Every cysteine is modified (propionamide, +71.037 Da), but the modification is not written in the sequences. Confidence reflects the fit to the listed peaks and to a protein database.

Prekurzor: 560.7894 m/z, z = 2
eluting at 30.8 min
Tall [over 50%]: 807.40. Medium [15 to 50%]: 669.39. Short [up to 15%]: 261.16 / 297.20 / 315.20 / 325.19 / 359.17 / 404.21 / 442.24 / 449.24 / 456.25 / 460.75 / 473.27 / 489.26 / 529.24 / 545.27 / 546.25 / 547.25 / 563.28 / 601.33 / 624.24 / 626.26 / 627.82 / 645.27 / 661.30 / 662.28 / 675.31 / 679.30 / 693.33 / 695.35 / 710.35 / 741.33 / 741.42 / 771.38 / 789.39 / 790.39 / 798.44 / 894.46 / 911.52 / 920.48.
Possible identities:
#1 AEIPFNSTNK	confident
Molecular formula: C49H77N13O17
Precursor mass error: +7.3 ppm
Intensity explained: 73%
Backbone bonds with an ion: 6 of 9
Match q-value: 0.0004
Observed mass: 1119.564 Da
Annotated peaks: 261.16 is y_2; 359.17 is int(PFN); 404.21 is y_7++; 449.24 is y_4; 460.75 is y_8++; 545.27 is y_5-H2O; 546.25 is y_5-NH3; 547.25 is int(PFNST); 563.28 is y_5; 661.30 is int(PFNSTN); 693.33 is y_6-NH3; 710.35 is y_6; 789.39 is y_7-H2O; 790.39 is y_7-NH3; 807.40 is y_7; 920.48 is y_8

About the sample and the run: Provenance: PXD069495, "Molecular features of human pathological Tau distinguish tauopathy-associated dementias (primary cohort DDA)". The sample material stems from Homo sapiens. The sample was digested using trypsin. Acquisition instrument: timsTOF Pro.